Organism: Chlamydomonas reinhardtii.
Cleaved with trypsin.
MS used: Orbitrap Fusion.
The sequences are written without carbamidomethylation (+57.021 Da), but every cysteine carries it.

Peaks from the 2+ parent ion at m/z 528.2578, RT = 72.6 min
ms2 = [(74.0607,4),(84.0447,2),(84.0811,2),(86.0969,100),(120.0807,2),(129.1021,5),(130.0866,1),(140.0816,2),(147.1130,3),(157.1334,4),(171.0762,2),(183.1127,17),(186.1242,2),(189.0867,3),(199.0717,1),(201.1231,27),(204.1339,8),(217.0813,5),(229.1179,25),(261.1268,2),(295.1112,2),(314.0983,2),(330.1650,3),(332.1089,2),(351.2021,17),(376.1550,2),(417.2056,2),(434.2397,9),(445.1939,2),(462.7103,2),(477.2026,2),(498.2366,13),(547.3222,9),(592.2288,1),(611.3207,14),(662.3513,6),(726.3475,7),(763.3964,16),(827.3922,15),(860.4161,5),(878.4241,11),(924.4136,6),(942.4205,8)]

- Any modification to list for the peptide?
  Yes, it is modified: oxidation on M6.

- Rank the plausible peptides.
  LDTDIM(+15.99)FGK - near certain, 99%

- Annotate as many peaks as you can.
  74.0607: T immonium, 84.0811: K-NH3 immonium, 86.0969: L/I immonium, 120.0807: F immonium, 129.1021: y1-H2O, 130.0866: y1-NH3, 147.1130: y1, 186.1242: y2-H2O, 189.0867: int DT-CO, 199.0717: int DT-H2O, 201.1231: a2, 204.1339: y2, 217.0813: int DT, 229.1179: b2, 261.1268: int IM(+15.99), 295.1112: int M(+15.99)F, 314.0983: int DTD-H2O, 330.1650: b3, 332.1089: int DTD, 351.2021: y3, 376.1550: int DIM(+15.99), 434.2397: y4-CH4SO, 445.1939: b4, 462.7103: y8-H2O^2+, 477.2026: int TDIM(+15.99), 498.2366: y4, 547.3222: y5-CH4SO, 611.3207: y5, 662.3513: y6-CH4SO, 726.3475: y6, 763.3964: y7-CH4SO, 827.3922: y7, 878.4241: y8-CH4SO, 924.4136: y8-H2O, 942.4205: y8

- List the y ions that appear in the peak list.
  y1, y2, y3, y4, y5, y6, y7 and y8.